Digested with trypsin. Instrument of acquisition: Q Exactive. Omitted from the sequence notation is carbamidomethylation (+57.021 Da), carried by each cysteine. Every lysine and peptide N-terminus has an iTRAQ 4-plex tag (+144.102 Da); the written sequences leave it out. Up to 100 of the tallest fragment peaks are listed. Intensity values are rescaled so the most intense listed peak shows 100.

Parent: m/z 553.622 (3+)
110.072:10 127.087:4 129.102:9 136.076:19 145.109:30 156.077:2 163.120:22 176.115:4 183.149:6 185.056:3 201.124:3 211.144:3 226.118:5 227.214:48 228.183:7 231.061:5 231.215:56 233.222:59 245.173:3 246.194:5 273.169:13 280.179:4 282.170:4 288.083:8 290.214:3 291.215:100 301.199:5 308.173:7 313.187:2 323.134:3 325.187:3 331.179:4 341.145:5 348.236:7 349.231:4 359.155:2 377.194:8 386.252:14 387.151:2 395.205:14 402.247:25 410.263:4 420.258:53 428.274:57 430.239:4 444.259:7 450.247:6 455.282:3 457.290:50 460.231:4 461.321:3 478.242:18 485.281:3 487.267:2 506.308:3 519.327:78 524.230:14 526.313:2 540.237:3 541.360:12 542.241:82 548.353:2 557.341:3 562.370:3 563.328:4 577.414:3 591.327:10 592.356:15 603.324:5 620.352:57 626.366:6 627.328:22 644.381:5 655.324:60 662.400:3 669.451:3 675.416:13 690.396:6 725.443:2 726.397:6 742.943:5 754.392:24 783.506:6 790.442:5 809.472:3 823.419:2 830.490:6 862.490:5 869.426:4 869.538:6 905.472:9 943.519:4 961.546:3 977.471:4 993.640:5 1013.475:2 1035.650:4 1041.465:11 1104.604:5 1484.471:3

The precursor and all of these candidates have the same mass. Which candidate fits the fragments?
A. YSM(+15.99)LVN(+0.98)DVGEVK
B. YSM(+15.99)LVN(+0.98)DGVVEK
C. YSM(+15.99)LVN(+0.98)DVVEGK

Result: B, YSM(+15.99)LVN(+0.98)DGVVEK.

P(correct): 99%
Assigned peaks:
136.08	immonium Y
145.11	tag ion
231.06	internal N(+0.98)D
280.18	a1
288.08	internal N(+0.98)DG
291.22	y1
308.17	b1
377.19	b2-H2O
387.15	internal VN(+0.98)DG
395.21	b2
402.25	y2-H2O
420.26	y2
478.24	b3-CH4SO
519.33	y3
524.23	b3-H2O
542.24	b3
591.33	b4-CH4SO
627.33	a4
655.32	b4
675.42	y5
690.40	b5-CH4SO
726.40	a5
754.39	b5
790.44	y6
869.43	b6
905.47	y7
977.47	b8-CH4SO
1013.48	a8
1041.47	b8